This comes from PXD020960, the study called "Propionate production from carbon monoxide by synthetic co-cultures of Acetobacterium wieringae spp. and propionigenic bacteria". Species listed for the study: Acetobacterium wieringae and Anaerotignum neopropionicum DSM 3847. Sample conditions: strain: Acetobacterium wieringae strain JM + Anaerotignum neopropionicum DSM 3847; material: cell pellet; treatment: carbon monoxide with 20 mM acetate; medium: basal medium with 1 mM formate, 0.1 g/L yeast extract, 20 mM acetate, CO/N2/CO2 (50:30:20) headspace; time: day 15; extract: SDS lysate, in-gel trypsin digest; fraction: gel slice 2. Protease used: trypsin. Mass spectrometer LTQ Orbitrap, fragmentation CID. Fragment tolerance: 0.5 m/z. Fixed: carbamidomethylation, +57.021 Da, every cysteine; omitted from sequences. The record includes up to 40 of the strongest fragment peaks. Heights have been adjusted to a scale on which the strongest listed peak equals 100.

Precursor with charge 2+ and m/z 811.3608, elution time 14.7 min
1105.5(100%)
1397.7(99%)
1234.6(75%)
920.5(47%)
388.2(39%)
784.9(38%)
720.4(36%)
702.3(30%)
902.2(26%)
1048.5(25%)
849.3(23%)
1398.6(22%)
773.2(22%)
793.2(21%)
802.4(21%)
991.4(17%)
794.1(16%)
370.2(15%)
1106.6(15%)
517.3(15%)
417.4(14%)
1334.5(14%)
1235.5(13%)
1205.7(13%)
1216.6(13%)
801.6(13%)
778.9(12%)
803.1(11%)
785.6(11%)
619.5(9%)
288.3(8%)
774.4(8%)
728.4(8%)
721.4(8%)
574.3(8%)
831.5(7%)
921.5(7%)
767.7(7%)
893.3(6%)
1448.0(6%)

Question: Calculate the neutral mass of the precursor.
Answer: Mass (neutral) 1620.707 Da, computed as (m/z − 1.00728) × 2.

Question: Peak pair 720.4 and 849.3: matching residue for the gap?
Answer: For a gap of 128.9, the match is glutamate (E), with residue mass 129.0.

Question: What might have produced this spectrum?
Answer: SHYEGGAAETSDEIR (prob. 0.99)

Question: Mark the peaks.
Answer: 288.3 y2+ +IR, 417.4 y3+ +E, 619.5 y5+ +SD, 720.4 y6+ +T, 849.3 y7+ +E, 920.5 y8+ +A, 991.4 y9+ +A, 1048.5 y10+ +G, 1105.5 y11+ +G, 1234.6 y12+ +E, 1397.7 y13+ +Y, 767.7 y14++ +H, 388.2 b3+ +SHY, 517.3 b4+ +E, 574.3 b5+ +G, 702.3 b7+ +GA, 773.2 b8+ +A, 902.2 b9+ +E, 1205.7 b12+ +TSD, 1334.5 b13+ +E, 831.5 y7-H2O+, 1216.6 y12-H2O+, 370.2 b3-H2O+, 802.4 prec-H2O++, 721.4 y6+ 13C, 921.5 y8+ 13C, 1106.6 y11+ 13C, 1235.5 y12+ 13C, 1398.6 y13+ 13C

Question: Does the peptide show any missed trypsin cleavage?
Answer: There are none.